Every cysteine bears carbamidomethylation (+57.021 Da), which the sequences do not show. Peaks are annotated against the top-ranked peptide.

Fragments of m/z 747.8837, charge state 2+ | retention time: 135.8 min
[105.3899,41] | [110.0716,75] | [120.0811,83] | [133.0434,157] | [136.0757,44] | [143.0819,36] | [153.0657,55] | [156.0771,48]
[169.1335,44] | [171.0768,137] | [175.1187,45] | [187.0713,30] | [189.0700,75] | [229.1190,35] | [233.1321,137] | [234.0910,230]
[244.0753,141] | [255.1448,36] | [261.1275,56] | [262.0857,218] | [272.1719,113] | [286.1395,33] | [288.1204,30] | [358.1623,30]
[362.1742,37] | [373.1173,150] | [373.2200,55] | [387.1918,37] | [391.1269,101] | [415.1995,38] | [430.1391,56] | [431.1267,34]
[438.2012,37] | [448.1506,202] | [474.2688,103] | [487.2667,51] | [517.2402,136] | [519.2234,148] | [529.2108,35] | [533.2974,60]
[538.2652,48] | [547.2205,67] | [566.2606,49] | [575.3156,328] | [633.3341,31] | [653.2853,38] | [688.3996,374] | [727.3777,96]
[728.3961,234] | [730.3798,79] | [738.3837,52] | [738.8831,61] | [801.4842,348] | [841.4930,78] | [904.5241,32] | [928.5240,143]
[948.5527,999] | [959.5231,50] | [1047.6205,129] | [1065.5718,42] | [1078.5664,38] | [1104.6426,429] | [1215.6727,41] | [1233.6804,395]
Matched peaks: 175.1187 y1 +R | 272.1719 y2 +P | 373.2200 y3 +T | 474.2688 y4 +T | 575.3156 y5 +T | 688.3996 y6 +L | 801.4842 y7 +L | 948.5527 y8 +F | 1047.6205 y9 +V | 1104.6426 y10 +G | 1233.6804 y11 +E | 262.0857 b2 +CT | 391.1269 b3 +E | 448.1506 b4 +G | 547.2205 b5 +V | 255.1448 y2-NH3 | 1215.6727 y11-H2O | 244.0753 b2-H2O | 373.1173 b3-H2O | 430.1391 b4-H2O | 529.2108 b5-H2O | 133.0434 a1 | 234.0910 a2 | 519.2234 a5 | 738.8831 p-H2O++ | 187.0713 int(EG) | 286.1395 int(EGV) | 288.1204 int(TEG) | 120.0811 imm(F)
Peptide call: CTEGVFLLTTTPR, probability 99%
Monoisotopic mass: 1493.7548 Da
Precursor mass error: -1.3 ppm
Bond coverage: 11 of 12
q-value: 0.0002
Measured neutral mass: 1493.753 Da

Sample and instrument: Sample conditions: organism: Gallus gallus; fraction: high-pH fraction 7. The proteins underwent trypsin digestion. MS instrument: Q Exactive | fragmentation: HCD.